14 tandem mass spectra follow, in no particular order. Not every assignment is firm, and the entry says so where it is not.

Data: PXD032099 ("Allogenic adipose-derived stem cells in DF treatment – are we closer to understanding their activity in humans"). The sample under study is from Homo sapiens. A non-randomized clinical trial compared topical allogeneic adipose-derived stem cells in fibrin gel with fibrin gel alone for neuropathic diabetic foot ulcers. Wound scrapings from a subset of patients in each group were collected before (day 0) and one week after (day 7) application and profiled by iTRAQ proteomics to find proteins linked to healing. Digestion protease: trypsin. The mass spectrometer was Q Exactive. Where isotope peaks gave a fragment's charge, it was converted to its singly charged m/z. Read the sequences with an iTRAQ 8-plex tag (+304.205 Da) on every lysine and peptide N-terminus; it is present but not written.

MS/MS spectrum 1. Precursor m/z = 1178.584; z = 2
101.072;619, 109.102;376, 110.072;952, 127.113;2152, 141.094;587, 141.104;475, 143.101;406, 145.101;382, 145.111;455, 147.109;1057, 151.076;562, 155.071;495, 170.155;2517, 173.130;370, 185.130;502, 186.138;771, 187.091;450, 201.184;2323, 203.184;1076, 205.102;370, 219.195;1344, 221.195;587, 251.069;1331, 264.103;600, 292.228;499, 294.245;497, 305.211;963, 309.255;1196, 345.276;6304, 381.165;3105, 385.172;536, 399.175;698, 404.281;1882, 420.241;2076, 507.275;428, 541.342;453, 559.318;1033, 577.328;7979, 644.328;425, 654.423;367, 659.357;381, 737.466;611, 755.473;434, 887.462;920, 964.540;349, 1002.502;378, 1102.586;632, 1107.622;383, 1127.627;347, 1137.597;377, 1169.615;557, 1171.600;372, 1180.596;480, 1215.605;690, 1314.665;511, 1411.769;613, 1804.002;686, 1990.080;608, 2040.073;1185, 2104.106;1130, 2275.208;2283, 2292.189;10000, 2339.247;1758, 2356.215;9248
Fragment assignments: no ion series assigned
Peptide call: unassigned

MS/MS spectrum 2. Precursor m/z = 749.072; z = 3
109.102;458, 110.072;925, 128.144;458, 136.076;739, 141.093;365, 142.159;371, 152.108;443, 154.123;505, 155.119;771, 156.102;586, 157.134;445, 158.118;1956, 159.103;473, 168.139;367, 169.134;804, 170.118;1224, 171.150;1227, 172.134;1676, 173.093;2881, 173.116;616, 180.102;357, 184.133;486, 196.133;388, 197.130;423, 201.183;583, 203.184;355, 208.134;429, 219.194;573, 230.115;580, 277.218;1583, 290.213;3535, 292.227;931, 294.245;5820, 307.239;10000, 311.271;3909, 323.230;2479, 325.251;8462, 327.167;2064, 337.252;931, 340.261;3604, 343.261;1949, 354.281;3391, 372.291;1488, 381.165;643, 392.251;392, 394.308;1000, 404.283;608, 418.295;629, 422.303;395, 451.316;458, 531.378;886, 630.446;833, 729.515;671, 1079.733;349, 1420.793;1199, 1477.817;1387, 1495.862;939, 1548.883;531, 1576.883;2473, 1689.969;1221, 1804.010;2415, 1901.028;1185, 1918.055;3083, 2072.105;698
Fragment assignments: no ion series assigned
Peptide call: unidentified

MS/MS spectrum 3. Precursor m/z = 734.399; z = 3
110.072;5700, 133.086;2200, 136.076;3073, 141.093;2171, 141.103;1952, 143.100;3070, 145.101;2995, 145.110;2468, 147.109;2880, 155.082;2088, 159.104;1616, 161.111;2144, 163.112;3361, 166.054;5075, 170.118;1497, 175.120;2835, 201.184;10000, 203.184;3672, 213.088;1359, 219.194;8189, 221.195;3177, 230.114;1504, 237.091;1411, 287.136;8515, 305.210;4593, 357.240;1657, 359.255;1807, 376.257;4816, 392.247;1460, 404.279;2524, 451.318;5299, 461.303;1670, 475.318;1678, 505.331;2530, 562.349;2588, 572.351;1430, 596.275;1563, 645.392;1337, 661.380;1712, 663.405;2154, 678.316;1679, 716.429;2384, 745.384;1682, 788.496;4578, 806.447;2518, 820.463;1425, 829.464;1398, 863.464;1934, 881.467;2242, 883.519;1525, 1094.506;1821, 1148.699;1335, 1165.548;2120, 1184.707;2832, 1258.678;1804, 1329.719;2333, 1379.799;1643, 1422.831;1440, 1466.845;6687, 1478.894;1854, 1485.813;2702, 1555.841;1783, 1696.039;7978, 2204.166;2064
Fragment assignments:
- y1, 166.054
- y2, 237.091
- b1, 376.257
- b2, 475.318
- b8, 1478.894
- b11 2+, 883.519
- y3-CH4SO, 230.114
Peptide call: AVLTIDEKGTEAAGAM[+15.9949] (confidence 0.55)

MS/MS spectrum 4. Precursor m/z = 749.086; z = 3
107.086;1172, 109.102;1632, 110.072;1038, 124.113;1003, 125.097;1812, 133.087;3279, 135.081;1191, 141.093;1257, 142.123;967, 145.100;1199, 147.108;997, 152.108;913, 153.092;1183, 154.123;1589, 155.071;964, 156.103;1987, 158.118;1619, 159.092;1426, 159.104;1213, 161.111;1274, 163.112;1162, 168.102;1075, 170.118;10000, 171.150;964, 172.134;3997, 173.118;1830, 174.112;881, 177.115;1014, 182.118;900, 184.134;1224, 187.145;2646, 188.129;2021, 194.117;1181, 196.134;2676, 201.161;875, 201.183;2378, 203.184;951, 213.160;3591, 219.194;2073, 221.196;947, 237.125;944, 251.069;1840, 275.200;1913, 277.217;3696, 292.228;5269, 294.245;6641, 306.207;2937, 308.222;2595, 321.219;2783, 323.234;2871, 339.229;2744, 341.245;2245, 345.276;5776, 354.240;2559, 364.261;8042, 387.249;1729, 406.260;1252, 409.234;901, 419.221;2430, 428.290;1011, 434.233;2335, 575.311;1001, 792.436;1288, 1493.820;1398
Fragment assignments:
- b5, 792.436
- imm. W, 159.092
Peptide call: SADTLWGIQKELQF selected as M+1 (confidence 0.45)

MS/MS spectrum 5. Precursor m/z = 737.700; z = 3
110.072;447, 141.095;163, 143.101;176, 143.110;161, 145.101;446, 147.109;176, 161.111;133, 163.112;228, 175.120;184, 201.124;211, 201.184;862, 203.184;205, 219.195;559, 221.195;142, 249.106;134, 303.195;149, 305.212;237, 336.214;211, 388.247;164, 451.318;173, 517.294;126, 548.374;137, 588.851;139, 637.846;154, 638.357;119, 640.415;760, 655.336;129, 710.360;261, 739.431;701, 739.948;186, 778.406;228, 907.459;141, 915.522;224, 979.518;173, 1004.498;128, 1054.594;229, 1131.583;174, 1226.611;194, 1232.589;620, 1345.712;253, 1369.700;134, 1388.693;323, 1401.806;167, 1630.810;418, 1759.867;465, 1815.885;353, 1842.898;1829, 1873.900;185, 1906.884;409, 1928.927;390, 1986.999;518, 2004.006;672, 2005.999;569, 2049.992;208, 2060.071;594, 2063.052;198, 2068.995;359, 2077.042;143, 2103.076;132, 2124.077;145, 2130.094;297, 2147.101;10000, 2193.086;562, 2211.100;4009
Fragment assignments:
- y8, 778.406
- y9, 907.459
- y13, 1232.589
- y14, 1388.693
- y16, 1630.810
- y17, 1759.867
- b5, 979.518
- b2-CH4SO, 517.294
- b5-CH4SO, 915.522
- b10-CH4SO, 1369.700
- b16-H2O, 1986.999
- prec, 2211.100
- whole tag, 305.212
Peptide call: M[+15.9949]ELERPGGNEITRGGSTS (confidence 0.70)

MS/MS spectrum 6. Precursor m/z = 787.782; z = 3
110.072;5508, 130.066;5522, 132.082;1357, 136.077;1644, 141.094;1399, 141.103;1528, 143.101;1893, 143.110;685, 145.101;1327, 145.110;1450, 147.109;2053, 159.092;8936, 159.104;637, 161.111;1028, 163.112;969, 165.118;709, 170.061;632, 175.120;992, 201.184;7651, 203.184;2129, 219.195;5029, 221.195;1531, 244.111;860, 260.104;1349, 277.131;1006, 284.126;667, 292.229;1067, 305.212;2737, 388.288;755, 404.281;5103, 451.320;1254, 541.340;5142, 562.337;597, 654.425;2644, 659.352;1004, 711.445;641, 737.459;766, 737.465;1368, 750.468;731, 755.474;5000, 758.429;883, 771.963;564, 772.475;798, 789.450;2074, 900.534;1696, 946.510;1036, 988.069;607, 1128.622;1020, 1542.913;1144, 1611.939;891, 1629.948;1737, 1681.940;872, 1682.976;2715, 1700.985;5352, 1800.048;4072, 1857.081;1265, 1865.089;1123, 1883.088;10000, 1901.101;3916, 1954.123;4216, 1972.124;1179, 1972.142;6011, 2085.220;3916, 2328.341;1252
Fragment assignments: no ion series assigned
Peptide call: not identified

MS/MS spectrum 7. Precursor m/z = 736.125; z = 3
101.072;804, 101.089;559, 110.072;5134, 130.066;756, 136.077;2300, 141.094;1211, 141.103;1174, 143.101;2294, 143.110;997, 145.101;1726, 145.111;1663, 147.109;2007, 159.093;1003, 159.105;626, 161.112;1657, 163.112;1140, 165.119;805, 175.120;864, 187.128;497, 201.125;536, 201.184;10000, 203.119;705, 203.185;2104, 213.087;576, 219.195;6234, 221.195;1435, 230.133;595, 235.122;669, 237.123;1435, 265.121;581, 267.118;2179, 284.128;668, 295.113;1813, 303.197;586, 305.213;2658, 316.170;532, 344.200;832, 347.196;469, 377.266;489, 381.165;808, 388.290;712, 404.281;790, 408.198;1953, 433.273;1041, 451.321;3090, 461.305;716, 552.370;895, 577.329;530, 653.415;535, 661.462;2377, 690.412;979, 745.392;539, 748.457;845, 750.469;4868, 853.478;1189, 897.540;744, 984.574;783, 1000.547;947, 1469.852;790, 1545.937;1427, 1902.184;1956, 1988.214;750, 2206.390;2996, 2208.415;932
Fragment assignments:
- y1, 451.321
- y3, 661.462
- b1, 433.273
- b3, 577.329
- b4, 690.412
- b5, 853.478
- b6, 1000.547
- b8, 1545.937
- prec, 2206.390
- imm. Q, 101.072
- imm. Y, 136.077
- whole tag, 305.213
Peptide call: QSGLYFIKPLK (confidence 0.99)
Explained intensity: 21% | Protein match: Fibrinogen gamma chain (FGG, P02679) | Species: Homo sapiens

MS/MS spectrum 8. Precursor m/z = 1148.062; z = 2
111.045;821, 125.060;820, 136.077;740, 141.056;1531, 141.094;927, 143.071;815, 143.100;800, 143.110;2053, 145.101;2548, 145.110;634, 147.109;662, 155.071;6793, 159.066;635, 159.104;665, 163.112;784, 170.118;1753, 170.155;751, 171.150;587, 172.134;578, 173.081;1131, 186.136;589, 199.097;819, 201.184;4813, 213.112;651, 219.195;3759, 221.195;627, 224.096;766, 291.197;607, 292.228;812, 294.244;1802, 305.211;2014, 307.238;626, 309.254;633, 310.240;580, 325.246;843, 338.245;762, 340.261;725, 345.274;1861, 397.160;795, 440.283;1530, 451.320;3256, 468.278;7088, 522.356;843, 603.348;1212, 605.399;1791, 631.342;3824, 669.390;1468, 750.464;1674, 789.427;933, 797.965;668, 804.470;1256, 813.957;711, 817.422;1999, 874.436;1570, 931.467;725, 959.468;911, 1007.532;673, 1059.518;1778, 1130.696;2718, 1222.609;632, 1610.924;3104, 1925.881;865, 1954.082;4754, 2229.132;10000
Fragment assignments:
- y1, 451.320
- y2, 522.356
- y3, 669.390
- b1, 468.278
- b2, 631.342
- b3, 817.422
- b4, 874.436
- b5, 931.467
- b6, 1059.518
- a1, 440.283
- a2, 603.348
- a3, 789.427
- imm. Y, 136.077
Peptide call: YYWGGQYTWDM[+15.9949]AK selected as M+2 (confidence 0.99)
Explained intensity: 25% | Protein match: Fibrinogen beta chain (FGB, P02675) | Species: Homo sapiens

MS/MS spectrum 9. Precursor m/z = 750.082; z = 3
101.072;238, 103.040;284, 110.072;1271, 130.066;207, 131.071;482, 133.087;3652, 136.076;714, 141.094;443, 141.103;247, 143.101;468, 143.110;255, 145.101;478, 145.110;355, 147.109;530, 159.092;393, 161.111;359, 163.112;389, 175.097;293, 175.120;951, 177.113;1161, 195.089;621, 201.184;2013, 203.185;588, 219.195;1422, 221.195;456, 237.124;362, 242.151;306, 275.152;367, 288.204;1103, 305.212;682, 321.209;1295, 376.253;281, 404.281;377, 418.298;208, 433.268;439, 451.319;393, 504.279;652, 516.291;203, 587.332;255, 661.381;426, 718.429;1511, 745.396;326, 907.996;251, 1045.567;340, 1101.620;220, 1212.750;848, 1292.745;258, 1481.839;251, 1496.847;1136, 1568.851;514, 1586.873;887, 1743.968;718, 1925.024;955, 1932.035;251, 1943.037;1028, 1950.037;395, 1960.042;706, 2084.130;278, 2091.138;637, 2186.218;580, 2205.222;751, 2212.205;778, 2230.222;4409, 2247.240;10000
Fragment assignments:
- y1, 175.120
- y2, 288.204
- y4, 504.279
- y9, 1101.620
- y14, 1586.873
- y16 2+, 907.996
- b1, 433.268
- b3, 661.381
- b13, 1743.968
- b15, 1960.042
- y13-H2O, 1481.839
- y14-H2O, 1568.851
- b15-NH3, 1943.037
- prec, 2247.240
- imm. Q, 101.072
- whole tag, 305.212
Peptide call: QLDSIVGERGRLDSELR selected as M+1 (confidence 0.60)

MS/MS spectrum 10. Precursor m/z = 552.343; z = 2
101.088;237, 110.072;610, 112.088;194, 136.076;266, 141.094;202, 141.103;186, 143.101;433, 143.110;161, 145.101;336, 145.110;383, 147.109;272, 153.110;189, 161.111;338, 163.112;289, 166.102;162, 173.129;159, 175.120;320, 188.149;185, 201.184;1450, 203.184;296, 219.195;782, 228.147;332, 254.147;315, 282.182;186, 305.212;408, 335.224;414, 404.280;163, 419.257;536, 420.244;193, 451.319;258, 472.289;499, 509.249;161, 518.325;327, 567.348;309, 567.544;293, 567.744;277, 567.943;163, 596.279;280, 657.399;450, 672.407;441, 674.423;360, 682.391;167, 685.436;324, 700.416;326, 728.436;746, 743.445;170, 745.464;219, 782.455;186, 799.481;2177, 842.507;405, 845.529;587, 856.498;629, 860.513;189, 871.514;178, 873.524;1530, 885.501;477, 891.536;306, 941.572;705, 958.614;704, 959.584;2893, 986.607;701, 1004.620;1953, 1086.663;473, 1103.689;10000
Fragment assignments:
- y6, 685.436
- b1, 419.257
- b2, 518.325
- b3, 674.423
- b4, 745.464
- b5, 873.524
- b6, 986.607
- b3-NH3, 657.399
- b4-NH3, 728.436
- b5-NH3, 856.498
- a5, 845.529
- a6, 958.614
- prec, 1103.689
- imm. R-NH3, 112.088
- whole tag, 305.212
Peptide call: NVRAQLV (confidence 0.85)
Explained intensity: 44% | Protein match: Fibrinogen alpha chain (FGA, P02671) | Species: Homo sapiens | Specificity: one end was not made by the enzyme

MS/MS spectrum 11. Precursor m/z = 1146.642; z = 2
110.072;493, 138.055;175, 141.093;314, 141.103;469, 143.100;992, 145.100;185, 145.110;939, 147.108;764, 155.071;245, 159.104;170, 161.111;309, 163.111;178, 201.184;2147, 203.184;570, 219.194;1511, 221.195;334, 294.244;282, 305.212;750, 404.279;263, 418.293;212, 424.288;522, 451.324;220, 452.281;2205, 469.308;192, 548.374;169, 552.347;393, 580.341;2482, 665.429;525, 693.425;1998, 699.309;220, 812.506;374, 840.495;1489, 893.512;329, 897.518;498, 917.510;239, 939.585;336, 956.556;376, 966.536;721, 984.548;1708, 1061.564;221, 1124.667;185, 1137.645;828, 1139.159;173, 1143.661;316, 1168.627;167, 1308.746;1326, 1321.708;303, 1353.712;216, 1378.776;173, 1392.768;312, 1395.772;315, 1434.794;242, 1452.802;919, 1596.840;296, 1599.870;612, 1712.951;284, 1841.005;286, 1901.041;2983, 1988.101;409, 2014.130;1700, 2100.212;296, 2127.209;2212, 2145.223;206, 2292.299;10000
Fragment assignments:
- y5, 939.585
- y7, 1124.667
- y9, 1308.746
- y10, 1395.772
- y11, 1452.802
- y12, 1599.870
- y13, 1712.951
- y14, 1841.005
- b1, 452.281
- b2, 580.341
- b3, 693.425
- b4, 840.495
- b5, 897.518
- b6, 984.548
- b8, 1168.627
- b10, 1353.712
- b11 2+, 893.512
- b12, 1901.041
- b13, 2014.130
- b14, 2127.209
- y11-H2O, 1434.794
- b6-H2O, 966.536
- a1, 424.288
- a2, 552.347
- a3, 665.429
- a6, 956.556
- prec-H2O 2+, 1137.645
- prec, 2292.299
- whole tag, 305.212
Peptide call: FQLFGSPSGQKDLLF (confidence 0.99)
Explained intensity: 71% | Protein match: Lactotransferrin (LTF, P02788) | Species: Homo sapiens | Specificity: one end was not made by the enzyme

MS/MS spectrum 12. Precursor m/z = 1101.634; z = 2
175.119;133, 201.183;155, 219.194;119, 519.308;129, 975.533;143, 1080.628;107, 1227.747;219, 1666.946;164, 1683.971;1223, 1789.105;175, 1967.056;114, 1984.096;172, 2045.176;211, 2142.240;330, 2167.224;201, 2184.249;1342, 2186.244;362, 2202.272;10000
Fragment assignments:
- y1, 175.119
- y8, 1227.747
- y11, 1683.971
- b2, 519.308
- b5, 975.533
- y11-NH3, 1666.946
- prec, 2202.272
Peptide call: VDNWRPAQPLKNR (confidence 0.90)
Explained intensity: 79% | Protein match: Carbonic anhydrase 2 (CA2, P00918) | Species: Homo sapiens | Specificity: one end was not made by the enzyme

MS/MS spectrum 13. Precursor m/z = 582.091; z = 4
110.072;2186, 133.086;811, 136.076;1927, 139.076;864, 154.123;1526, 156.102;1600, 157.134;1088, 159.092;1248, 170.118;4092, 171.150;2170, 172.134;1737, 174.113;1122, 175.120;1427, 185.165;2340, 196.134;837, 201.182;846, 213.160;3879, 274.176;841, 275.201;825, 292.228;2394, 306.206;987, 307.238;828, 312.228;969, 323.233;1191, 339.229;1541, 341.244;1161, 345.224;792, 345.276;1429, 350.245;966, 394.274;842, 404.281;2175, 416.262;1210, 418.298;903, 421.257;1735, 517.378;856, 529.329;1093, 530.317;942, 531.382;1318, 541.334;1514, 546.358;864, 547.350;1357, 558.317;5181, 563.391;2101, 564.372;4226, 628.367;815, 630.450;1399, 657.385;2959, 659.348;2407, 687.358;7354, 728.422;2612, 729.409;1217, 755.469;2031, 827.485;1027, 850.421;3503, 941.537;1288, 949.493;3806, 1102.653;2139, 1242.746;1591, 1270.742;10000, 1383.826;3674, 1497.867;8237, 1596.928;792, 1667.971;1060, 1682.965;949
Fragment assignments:
- y1, 175.120
- y3, 421.257
- y4, 558.317
- y5, 657.385
- y6, 728.422
- y7, 827.485
- y8, 941.537
- b1, 404.281
- b8, 1102.653
- b10, 1270.742
- b11, 1383.826
- b12, 1497.867
- b13, 1596.928
- b14, 1667.971
- a10, 1242.746
- imm. H, 110.072
Peptide call: VLDAVRGSPAINVAVHVFR selected as M+1 (confidence 0.99)
Explained intensity: 37% | Protein match: Transthyretin (TTR, P02766) | Species: Homo sapiens

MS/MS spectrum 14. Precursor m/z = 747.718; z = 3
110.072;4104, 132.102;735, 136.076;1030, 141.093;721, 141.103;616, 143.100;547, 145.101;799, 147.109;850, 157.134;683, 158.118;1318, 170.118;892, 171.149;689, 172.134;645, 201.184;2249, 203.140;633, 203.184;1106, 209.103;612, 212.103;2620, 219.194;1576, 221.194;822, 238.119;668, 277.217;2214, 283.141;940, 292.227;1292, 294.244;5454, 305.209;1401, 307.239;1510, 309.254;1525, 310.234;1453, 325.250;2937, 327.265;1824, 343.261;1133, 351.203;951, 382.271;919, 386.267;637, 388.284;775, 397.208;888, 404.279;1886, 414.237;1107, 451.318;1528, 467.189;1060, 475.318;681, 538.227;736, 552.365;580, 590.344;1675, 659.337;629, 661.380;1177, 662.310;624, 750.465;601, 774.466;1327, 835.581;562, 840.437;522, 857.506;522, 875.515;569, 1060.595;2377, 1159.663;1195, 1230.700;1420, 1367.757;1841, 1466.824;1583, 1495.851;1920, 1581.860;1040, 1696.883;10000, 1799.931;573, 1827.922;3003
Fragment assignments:
- y1, 132.102
- y2, 203.140
- y4, 414.237
- b1, 404.279
- b2, 475.318
- b3, 590.344
- b4, 661.380
- b5, 774.466
- b6, 875.515
- b8, 1060.595
- b9, 1159.663
- b10, 1230.700
- b11, 1367.757
- b12, 1466.824
- b13, 1581.860
- b14, 1696.883
- b15, 1827.922
- y4-NH3, 397.208
- b6-H2O, 857.506
- b14-NH3 2+, 840.437
- a15, 1799.931
- int AH, 209.103
- int PN, 212.103
- int PNA, 283.141
- int HVDD, 467.189
- imm. H, 110.072
Peptide call: VADALTNAVAHVDDMPNAL (confidence 0.99)
Explained intensity: 49% | Protein match: Hemoglobin subunit alpha (HBA1, P69905) | Species: Homo sapiens | Specificity: one end was not made by the enzyme